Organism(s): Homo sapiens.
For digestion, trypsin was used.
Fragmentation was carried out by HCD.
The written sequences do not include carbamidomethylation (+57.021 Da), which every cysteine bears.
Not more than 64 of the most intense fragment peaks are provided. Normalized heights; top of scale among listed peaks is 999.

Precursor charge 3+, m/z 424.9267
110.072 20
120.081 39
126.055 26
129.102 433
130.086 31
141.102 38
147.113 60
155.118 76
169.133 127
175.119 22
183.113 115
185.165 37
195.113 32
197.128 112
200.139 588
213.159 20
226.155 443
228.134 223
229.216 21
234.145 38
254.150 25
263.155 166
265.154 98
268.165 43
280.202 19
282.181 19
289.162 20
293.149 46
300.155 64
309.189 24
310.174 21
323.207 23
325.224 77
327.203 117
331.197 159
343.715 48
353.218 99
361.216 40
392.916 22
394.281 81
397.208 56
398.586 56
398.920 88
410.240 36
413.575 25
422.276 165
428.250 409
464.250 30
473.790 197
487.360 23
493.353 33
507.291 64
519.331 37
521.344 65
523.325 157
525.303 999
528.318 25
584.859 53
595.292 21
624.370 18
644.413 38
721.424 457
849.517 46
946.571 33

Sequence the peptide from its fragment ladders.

Precursor: m/z 424.9267; charge: 3+; neutral mass: 1271.758 Da.

Reading from the C-terminal end, the y series starts at water plus a proton (19.018):
y1 147.113: +128.095 = K
y2 234.145: +87.032 = S
y3 331.197: +97.052 = P
y4 428.250: +97.053 = P
y5 525.303: +97.053 = P
y6 624.370: +99.067 = V
y7 721.424: +97.054 = P
y8 849.517: +128.093 = K
y9 946.571: +97.054 = P
What remains between the final y ion and the whole peptide (MH+)? 326.19 = a gap that this step does not resolve

Reading the b ions from the N-terminus, with a proton (1.007) as the start:
b2 228.134: +227.127 = tentatively A + R, or L/I + N, or Q + V, order unknown
b3 327.203: +99.069 = V

Together the steps give [227.127]VPKPVPPPSK, with each open stretch written as its mass.

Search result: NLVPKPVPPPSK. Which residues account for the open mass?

227.127: NL, 227.127 by calculation
Its calculated mass is 1271.760 Da, and the precursor gives 1271.758.

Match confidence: 99%
Assigned peaks:
y1-H2O	129.102
y1-NH3	130.086
y1	147.113
int VP-CO	169.133
int LV-CO	185.165
int PP	195.113
int VP	197.128
a2	200.139
int LV	213.159
int PK	226.155
b2	228.134
y2	234.145
y5-H2O++	254.150
y5++	263.155
b5-NH3++	268.165
b3-H2O	309.189
b3-NH3	310.174
int PKP	323.207
int VPK	325.224
b3	327.203
y3	331.197
y7++	361.216
y4-H2O	410.240
int VPKP	422.276
y4	428.250
y9++	473.790
y5-H2O	507.291
int PKPVP	519.331
y10++	523.325
y5	525.303
y6	624.370
y7	721.424
y8	849.517
y9	946.571